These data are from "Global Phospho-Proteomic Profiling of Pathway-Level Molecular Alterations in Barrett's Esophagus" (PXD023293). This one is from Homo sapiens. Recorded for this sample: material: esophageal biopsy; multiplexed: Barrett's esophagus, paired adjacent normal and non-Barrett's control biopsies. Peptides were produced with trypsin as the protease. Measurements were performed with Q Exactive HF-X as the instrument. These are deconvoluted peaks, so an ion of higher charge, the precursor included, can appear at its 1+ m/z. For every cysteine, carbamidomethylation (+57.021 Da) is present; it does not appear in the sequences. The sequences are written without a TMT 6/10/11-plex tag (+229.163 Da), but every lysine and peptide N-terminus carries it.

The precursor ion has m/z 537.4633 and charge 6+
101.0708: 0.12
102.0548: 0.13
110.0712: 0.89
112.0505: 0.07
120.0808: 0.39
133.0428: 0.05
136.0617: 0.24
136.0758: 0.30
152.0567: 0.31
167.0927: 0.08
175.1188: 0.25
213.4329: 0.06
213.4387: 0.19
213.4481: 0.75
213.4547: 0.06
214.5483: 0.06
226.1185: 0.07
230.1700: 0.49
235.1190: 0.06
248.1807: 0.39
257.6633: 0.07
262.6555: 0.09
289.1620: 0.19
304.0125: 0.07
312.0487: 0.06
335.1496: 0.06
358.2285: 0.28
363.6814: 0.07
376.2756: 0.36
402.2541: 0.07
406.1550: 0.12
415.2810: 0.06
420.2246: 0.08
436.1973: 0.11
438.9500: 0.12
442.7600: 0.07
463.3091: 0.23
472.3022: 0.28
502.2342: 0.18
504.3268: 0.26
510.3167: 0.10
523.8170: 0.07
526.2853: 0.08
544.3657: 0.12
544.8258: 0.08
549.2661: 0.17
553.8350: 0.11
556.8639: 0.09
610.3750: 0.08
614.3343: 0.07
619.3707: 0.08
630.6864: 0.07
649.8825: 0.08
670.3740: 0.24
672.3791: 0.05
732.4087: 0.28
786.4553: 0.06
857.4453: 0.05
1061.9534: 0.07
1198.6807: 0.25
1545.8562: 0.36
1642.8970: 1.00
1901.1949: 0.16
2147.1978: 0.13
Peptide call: QPSQPPPQEIFVPTTKEPCHSK [probable, 90%]
Molecular formula: C136[13C]12H234N33[15N]3O41S
Calculated monoisotopic mass: 3218.7367 Da
Precursor error: -0.2 ppm
Intensity explained: 43%
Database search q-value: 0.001
Source protein: Small proline-rich protein 3 (SPRR3, Q9UBC9)
Position in protein: 23-44
Species: Homo sapiens
Measured neutral mass: 3218.736 Da
Peak assignments:
101.0708: 0.12 (Q immonium)
102.0548: 0.13 (E immonium)
110.0712: 0.89 (H immonium)
112.0505: 0.07 (n/a)
120.0808: 0.39 (F immonium)
133.0428: 0.05 (C(cam) immonium)
136.0617: 0.24 (n/a)
136.0758: 0.30 (n/a)
152.0567: 0.31 (n/a)
167.0927: 0.08 (n/a)
175.1188: 0.25 (n/a)
213.4329: 0.06 (n/a)
213.4387: 0.19 (n/a)
213.4481: 0.75 (n/a)
213.4547: 0.06 (n/a)
214.5483: 0.06 (n/a)
226.1185: 0.07 (n/a)
230.1700: 0.49 (intact tag)
235.1190: 0.06 (n/a)
248.1807: 0.39 (n/a)
257.6633: 0.07 (n/a)
262.6555: 0.09 (n/a)
289.1620: 0.19 (n/a)
304.0125: 0.07 (n/a)
312.0487: 0.06 (n/a)
335.1496: 0.06 (n/a)
358.2285: 0.28 (b1)
363.6814: 0.07 (n/a)
376.2756: 0.36 (y1)
402.2541: 0.07 (n/a)
406.1550: 0.12 (n/a)
415.2810: 0.06 (n/a)
420.2246: 0.08 (y5-H2O^2)
436.1973: 0.11 (n/a)
438.9500: 0.12 (n/a)
442.7600: 0.07 (n/a)
463.3091: 0.23 (y2)
472.3022: 0.28 (n/a)
502.2342: 0.18 (n/a)
504.3268: 0.26 (n/a)
510.3167: 0.10 (n/a)
523.8170: 0.07 (n/a)
526.2853: 0.08 (n/a)
544.3657: 0.12 (n/a)
544.8258: 0.08 (n/a)
549.2661: 0.17 (int(PPPQE))
553.8350: 0.11 (n/a)
556.8639: 0.09 (n/a)
610.3750: 0.08 (n/a)
614.3343: 0.07 (n/a)
619.3707: 0.08 (n/a)
630.6864: 0.07 (n/a)
649.8825: 0.08 (n/a)
670.3740: 0.24 (b4)
672.3791: 0.05 (y7^2)
732.4087: 0.28 (n/a)
786.4553: 0.06 (int(PTTKE))
857.4453: 0.05 (y5)
1061.9534: 0.07 (n/a)
1198.6807: 0.25 (n/a)
1545.8562: 0.36 (y9)
1642.8970: 1.00 (y10)
1901.1949: 0.16 (n/a)
2147.1978: 0.13 (n/a)